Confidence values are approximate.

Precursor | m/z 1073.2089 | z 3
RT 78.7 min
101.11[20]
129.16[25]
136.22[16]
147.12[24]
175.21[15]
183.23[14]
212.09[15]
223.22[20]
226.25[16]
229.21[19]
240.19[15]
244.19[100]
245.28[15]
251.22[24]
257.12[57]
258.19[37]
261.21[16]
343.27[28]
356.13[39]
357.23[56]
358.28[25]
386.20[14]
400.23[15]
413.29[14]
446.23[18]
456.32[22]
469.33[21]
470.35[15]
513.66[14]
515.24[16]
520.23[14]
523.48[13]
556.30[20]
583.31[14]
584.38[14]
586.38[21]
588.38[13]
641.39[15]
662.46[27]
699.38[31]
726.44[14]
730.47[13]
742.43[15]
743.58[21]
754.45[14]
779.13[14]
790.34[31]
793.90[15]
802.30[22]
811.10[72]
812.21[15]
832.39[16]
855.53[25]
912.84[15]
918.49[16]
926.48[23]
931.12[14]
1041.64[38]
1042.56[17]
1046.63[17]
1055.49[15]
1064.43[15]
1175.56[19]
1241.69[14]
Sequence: HIGPDAAQQQEM[Oxidation]LNAVGAESLN[Deamidated]ALTGQIVPK - 98%
Modifications: oxidation on M12 and deamidation on N22; Formula: C137H225N39O48S; Intensity explained: 41%; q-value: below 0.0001; Order taken from the database: H1-I2, G3-D5, A6-Q8, M12-A15, V16-E19, S20-L21
Fragment ions:
mz,ion
147.12,y1
244.19,y2
343.27,y3
456.32,y4
584.38,y5
641.39,y6
742.43,y7
855.53,y8
926.48,y9
1041.64,y10
1241.69,y12
251.22,b2
520.23,b5
790.34,b8
918.49,b9
1046.63,b10
1175.56,b11
588.38,b11^2
811.10,b15^2
129.16,y1-H2O
223.22,a2
1042.56,y10 13C

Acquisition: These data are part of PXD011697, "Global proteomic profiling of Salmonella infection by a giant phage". Recorded for this sample: organism: Salmonella enterica serovar Typhimurium; material: cells; medium: M9CA medium with glucose. Cleaved with trypsin. Instrument used: Orbitrap Fusion Lumos. Fragment m/z values are accurate only to about 0.5.